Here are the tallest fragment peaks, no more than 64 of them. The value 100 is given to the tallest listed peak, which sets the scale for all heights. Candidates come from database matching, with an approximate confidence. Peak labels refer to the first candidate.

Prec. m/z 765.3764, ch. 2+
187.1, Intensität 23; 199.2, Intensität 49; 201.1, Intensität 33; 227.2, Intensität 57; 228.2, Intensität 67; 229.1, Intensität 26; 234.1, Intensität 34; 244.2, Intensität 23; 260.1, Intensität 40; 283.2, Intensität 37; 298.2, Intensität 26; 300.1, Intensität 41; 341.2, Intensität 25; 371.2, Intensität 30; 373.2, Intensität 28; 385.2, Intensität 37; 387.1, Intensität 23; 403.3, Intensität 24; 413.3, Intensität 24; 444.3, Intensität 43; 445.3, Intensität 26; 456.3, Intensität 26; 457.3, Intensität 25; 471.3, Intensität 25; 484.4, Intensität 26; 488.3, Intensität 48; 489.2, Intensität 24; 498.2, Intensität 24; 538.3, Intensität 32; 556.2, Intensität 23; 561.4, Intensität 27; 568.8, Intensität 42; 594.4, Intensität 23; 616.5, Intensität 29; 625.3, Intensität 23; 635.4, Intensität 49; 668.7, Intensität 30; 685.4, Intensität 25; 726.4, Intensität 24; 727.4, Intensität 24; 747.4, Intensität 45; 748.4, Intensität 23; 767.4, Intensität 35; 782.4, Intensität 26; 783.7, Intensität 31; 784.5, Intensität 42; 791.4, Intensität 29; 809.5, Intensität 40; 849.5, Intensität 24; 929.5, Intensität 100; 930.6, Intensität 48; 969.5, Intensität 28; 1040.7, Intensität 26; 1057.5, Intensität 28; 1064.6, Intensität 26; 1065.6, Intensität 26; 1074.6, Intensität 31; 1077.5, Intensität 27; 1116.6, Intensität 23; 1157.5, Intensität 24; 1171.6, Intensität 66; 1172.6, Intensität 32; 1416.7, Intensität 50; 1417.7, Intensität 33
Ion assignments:
| m/z | ion |
|---|---|
| 228.2 | b3 |
| 260.1 | y2 |
| 341.2 | b4-H2O |
| 373.2 | y3 |
| 456.3 | b5-NH3 or y7-H2O 2+ |
| 471.3 | y4-NH3 |
| 488.3 | y4 |
| 635.4 | y5 |
| 929.5 | y7 |
| 930.6 | y7 13C |
| 1057.5 | y8 |
| 1157.5 | b10 |
| 1171.6 | y9 |
| 1172.6 | y9 13C |
| 1416.7 | y12 |
| 1417.7 | y12 13C |
Top candidate: IGGMNQYMFDIIK, 0.99
Modifications: none | Backbone bonds with an ion: 9 of 12 | Precursor neutral mass: 1528.738 Da

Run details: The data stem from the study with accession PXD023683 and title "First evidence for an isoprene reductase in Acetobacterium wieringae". Experimental condition: organism: enrichment culture (Acetobacterium wieringae and Comamonas sp.); material: cells; medium: H2/bicarbonate minimal medium; treatment: isoprene; time: 10 days. The digest was prepared with trypsin. Measured on Orbitrap Fusion Lumos (HCD). Expect fragment mass errors of up to 0.5 m/z.